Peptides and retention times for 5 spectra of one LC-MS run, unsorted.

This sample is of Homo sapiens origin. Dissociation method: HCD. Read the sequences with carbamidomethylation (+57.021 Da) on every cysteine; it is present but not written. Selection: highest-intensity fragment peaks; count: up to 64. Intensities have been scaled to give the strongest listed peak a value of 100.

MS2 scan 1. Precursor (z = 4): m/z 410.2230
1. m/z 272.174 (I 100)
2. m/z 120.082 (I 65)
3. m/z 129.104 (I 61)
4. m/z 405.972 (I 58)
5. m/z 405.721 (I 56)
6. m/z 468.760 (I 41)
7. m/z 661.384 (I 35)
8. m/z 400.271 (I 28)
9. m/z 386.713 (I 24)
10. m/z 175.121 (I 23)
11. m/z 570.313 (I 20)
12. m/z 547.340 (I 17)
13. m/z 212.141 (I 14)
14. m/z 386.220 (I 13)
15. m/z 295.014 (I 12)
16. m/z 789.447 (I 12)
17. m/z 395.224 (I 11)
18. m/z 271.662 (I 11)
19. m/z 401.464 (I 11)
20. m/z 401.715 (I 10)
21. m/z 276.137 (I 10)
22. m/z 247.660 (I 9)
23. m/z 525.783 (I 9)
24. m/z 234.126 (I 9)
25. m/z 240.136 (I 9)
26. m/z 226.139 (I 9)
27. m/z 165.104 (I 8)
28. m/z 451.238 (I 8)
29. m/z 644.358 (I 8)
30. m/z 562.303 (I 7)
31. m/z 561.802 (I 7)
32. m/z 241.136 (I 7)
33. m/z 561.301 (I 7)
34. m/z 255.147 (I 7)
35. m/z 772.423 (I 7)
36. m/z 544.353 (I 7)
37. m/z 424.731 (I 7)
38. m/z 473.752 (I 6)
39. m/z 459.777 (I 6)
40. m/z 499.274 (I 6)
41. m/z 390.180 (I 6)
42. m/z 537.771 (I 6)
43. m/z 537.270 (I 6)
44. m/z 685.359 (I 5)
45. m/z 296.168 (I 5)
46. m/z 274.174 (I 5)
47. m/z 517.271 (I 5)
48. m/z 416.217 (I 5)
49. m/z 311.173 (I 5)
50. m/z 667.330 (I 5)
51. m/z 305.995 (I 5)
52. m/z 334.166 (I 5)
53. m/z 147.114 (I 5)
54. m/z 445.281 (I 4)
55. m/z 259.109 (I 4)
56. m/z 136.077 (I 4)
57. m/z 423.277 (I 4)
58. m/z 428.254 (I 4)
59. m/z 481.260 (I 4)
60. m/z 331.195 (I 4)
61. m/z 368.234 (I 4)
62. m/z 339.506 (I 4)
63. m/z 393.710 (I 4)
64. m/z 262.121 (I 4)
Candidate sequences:
  EKKMANFQNFKPR	near certain
Fragment annotation: 120.08 imm F, 175.12 y1, 234.13 internal NF-CO, 240.14 b2-H2O, 255.15 y2-NH3, 262.12 internal NF, 272.17 y2, 274.17 y4²⁺, 276.14 internal FQ, 331.20 y5²⁺, 368.23 b3-H2O, 386.71 y6-NH3²⁺, 390.18 internal NFQ, 395.22 y6²⁺, 400.27 y3, 405.72 precursor-H2O⁴⁺, 405.97 precursor-H2O⁴⁺ 13C, 416.22 b7-H2O²⁺, 468.76 y7²⁺, 499.27 b4-H2O, 517.27 y8-NH3²⁺, 525.78 y8²⁺, 537.27 b9-H2O²⁺, 537.77 b9-H2O²⁺ 13C, 547.34 y4, 561.30 y9²⁺, 561.80 y9²⁺ 13C, 562.30 y9²⁺ 13C2, 570.31 b5-H2O, 644.36 y5-NH3, 661.38 y5, 772.42 y6-NH3, 789.45 y6
Elution time: 27.1 minutes

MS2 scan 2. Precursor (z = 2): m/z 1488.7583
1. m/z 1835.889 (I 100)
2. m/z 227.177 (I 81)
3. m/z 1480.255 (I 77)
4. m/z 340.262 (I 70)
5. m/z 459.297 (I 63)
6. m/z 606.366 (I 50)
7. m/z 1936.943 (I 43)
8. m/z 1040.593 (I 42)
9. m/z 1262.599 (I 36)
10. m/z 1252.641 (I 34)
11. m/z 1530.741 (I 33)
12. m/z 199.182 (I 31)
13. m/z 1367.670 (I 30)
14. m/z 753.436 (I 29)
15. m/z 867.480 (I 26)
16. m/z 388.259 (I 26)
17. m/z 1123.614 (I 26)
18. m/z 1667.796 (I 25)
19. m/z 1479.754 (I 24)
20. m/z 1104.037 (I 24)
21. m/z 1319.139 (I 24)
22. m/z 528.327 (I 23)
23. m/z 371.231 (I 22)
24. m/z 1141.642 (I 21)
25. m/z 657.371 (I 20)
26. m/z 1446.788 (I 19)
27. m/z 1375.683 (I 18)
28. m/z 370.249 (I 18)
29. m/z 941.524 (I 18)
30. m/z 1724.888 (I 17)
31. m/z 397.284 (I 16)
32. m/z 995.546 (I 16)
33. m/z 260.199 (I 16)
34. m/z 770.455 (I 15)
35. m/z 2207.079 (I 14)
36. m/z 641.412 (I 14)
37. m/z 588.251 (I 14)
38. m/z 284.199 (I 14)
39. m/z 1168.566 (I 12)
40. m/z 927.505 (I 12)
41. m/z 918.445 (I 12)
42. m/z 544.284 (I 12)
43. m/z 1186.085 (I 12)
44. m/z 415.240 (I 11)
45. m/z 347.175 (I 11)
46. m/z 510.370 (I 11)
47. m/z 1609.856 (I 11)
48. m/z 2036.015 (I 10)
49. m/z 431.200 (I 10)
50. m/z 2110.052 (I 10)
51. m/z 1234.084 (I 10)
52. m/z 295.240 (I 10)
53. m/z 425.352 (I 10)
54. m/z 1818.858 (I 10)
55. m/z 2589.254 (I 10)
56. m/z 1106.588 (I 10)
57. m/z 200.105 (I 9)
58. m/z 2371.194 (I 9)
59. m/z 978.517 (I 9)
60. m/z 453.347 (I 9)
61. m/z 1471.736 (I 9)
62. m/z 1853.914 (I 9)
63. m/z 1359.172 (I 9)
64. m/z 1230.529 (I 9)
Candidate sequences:
  LLLIGMEGNVTPAHYDEQQNFFAQIK	near certain
Fragment annotation: 199.18 a2, 200.11 internal AQ, 227.18 b2, 260.20 y2, 284.20 internal LIG, 340.26 b3, 347.18 internal FAQ, 370.25 y3-H2O, 371.23 y3-NH3, 388.26 y3, 397.28 internal LLIG, 415.24 internal LIGM, 425.35 a4, 431.20 internal IGME, 453.35 b4, 459.30 y4, 510.37 b5, 606.37 y5, 641.41 b6, 753.44 y6, 770.46 b7, 867.48 y7, 918.45 y15²⁺, 941.52 b9, 978.52 y8-NH3, 995.55 y8, 1040.59 b10, 1104.04 y19²⁺, 1106.59 y9-NH3, 1123.61 y9, 1141.64 b11, 1168.57 y20²⁺, 1186.09 b21²⁺, 1234.08 y21²⁺, 1252.64 y10, 1262.60 y22²⁺, 1319.14 y23²⁺, 1359.17 b24²⁺, 1367.67 y11, 1375.68 y24²⁺, 1446.79 b14, 1479.75 precursor-H2O²⁺, 1480.26 precursor-NH3²⁺, 1530.74 y12, 1609.86 b15, 1667.80 y13, 1724.89 b16, 1818.86 y15-NH3, 1835.89 y15, 1853.91 b17, 1936.94 y16, 2036.02 y17, 2110.05 b19, 2207.08 y19, 2589.25 b23
Elution time: 59.4 minutes

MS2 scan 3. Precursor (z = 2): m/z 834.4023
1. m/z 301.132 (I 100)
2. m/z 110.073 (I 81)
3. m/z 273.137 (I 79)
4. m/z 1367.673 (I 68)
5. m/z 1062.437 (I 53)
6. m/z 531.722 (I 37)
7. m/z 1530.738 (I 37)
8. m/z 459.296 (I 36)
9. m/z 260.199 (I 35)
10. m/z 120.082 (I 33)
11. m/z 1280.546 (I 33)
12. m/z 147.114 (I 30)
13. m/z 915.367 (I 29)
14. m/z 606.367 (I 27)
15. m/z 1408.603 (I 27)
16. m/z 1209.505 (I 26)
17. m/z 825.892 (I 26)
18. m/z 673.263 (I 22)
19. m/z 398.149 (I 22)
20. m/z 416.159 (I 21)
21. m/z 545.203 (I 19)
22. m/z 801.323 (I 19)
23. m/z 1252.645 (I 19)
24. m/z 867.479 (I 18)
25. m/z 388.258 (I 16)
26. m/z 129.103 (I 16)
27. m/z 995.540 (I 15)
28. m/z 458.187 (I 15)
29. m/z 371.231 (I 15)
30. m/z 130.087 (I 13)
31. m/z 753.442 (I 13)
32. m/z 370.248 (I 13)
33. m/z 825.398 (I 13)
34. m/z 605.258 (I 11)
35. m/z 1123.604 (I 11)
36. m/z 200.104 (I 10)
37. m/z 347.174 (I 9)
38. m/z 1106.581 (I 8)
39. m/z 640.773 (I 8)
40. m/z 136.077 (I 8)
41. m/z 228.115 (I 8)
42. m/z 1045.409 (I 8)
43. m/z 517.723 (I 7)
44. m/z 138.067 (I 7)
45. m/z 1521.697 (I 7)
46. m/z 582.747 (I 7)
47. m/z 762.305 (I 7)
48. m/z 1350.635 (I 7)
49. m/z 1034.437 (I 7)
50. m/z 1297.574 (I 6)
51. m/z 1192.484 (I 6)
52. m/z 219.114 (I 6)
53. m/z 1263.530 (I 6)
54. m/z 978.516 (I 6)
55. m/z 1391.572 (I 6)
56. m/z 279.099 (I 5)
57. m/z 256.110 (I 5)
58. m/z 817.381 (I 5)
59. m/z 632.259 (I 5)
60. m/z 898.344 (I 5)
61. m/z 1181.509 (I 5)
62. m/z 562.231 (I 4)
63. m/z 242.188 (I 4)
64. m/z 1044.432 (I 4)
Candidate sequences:
  HYDEQQNFFAQIK	near certain
Fragment annotation: 110.07 imm H, 120.08 imm F, 129.10 y1-H2O, 130.09 y1-NH3, 136.08 imm Y, 147.11 y1, 200.10 internal AQ, 219.11 internal FA, 242.19 y2-H2O, 260.20 y2, 273.14 a2, 279.10 internal YD, 301.13 b2, 347.17 internal FAQ, 370.25 y3-H2O, 371.23 y3-NH3, 388.26 y3, 398.15 b3-H2O, 416.16 b3, 458.19 b7²⁺, 459.30 y4, 531.72 b8²⁺, 545.20 b4, 605.26 b9²⁺, 606.37 y5, 632.26 b10-NH3²⁺, 640.77 b10²⁺, 673.26 b5, 753.44 y6, 801.32 b6, 825.40 precursor-H2O²⁺, 825.89 precursor-NH3²⁺, 867.48 y7, 898.34 b7-NH3, 915.37 b7, 978.52 y8-NH3, 995.54 y8, 1034.44 a8, 1044.43 b8-H2O, 1045.41 b8-NH3, 1062.44 b8, 1106.58 y9-NH3, 1123.60 y9, 1181.51 a9, 1192.48 b9-NH3, 1209.51 b9, 1252.65 y10, 1280.55 b10, 1350.64 y11-NH3, 1367.67 y11, 1391.57 b11-NH3, 1408.60 b11, 1521.70 b12, 1530.74 y12
Elution time: 39.8 minutes

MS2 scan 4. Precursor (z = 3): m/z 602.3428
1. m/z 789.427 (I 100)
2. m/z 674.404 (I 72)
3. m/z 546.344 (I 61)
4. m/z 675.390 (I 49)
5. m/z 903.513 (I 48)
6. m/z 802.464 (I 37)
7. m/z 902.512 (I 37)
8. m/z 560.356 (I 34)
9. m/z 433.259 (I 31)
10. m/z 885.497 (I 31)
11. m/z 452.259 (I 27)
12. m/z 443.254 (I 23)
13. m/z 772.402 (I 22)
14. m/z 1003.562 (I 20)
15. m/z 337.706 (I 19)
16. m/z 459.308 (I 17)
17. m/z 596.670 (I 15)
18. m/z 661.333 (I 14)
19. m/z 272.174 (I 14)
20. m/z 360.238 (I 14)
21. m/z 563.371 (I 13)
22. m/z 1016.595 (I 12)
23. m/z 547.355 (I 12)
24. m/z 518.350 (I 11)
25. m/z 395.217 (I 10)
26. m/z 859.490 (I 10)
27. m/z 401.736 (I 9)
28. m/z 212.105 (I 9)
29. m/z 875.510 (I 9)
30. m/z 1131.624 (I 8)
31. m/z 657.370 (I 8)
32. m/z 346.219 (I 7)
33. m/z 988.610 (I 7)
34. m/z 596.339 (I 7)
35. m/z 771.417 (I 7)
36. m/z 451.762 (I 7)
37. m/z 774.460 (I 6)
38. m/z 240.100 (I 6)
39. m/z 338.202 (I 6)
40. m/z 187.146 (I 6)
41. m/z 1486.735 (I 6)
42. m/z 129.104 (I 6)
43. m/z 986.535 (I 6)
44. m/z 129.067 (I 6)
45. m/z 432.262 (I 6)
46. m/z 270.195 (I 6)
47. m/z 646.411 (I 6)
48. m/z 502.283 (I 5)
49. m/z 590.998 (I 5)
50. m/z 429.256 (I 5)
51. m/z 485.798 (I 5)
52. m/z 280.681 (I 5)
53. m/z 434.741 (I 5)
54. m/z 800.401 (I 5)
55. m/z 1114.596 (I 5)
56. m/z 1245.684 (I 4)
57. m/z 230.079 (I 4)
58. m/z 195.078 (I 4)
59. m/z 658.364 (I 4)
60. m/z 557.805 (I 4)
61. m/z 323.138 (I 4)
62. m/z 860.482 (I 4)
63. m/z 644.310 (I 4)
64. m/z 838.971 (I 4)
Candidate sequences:
  RLYLQQTLNDTVGRK	near certain
Fragment annotation: 129.10 y1-H2O, 230.08 internal ND, 270.20 b2, 280.68 y5²⁺, 337.71 b5²⁺, 360.24 y3, 395.22 y7²⁺, 401.74 b6²⁺, 433.26 b3, 443.25 b7-H2O²⁺, 451.76 y8²⁺, 452.26 b7²⁺, 459.31 y4, 502.28 y9²⁺, 518.35 a4, 546.34 b4, 557.81 y10-NH3²⁺, 560.36 y5, 596.34 precursor-H2O³⁺, 596.67 precursor-NH3³⁺, 646.41 a5, 674.40 b5, 675.39 y6, 771.42 y7-H2O, 772.40 y7-NH3, 789.43 y7, 802.46 b6, 885.50 b7-H2O, 902.51 y8, 903.51 b7, 986.54 y9-NH3, 1003.56 y9, 1016.60 b8, 1114.60 y10-NH3, 1131.62 y10
Elution time: 35.3 minutes

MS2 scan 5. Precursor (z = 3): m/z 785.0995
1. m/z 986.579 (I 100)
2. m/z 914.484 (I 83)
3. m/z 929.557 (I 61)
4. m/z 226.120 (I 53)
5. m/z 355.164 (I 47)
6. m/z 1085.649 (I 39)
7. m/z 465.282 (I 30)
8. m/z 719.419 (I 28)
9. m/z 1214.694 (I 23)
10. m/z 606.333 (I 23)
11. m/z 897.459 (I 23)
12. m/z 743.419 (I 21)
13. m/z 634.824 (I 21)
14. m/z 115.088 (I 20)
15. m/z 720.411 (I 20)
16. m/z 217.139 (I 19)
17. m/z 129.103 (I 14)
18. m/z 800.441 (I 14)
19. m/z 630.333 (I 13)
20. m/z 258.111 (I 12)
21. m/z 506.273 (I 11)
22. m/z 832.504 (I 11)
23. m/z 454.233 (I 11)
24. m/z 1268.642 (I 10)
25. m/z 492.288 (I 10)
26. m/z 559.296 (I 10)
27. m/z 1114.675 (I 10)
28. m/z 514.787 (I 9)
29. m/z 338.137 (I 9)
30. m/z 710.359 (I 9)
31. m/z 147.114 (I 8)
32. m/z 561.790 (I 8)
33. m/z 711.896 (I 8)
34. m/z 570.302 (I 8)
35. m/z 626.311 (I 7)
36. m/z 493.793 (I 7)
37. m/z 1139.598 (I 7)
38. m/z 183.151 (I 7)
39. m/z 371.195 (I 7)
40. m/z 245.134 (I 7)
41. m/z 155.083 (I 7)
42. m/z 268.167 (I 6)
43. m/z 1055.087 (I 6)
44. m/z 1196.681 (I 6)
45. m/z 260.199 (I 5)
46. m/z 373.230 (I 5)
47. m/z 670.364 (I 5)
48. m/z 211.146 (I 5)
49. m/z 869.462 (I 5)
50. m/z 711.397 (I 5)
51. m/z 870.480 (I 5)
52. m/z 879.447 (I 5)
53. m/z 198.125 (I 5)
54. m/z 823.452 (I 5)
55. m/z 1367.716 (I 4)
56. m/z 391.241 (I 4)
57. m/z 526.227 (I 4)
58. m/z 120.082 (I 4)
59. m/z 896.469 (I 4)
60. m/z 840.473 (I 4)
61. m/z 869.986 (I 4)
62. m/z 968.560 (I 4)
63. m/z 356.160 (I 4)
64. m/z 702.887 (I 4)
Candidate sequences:
  KMLGEALGNPQEVGPLLNTMIK	near certain
Fragment annotation: 129.10 y1-H2O, 147.11 y1, 155.08 internal GP, 183.15 internal PL-CO, 198.13 internal PQ-CO, 211.15 internal PL, 217.14 internal ML-CO, 226.12 internal PQ, 245.13 internal ML, 258.11 internal QE, 260.20 y2, 268.17 internal GPL, 355.16 internal PQE, 371.20 internal LGEA, 373.23 b3, 391.24 y3, 454.23 internal PQEV, 465.28 y8²⁺, 492.29 y4, 493.79 y9²⁺, 506.27 b10²⁺, 559.30 b5, 561.79 b11-NH3²⁺, 570.30 b11²⁺, 606.33 y5, 626.31 b12-NH3²⁺, 630.33 b6, 634.82 b12²⁺, 670.36 internal PLLNTM, 711.40 y13-H2O²⁺, 711.90 y13-NH3²⁺, 719.42 y6, 720.41 y13²⁺, 743.42 b7, 800.44 b8, 832.50 y7, 896.47 b9-H2O, 897.46 b9-NH3, 914.48 b9, 929.56 y8, 968.56 y9-H2O, 986.58 y9, 1085.65 y10, 1139.60 b11, 1196.68 y11-H2O, 1214.69 y11, 1268.64 b12, 1367.72 b13
Elution time: 54.8 minutes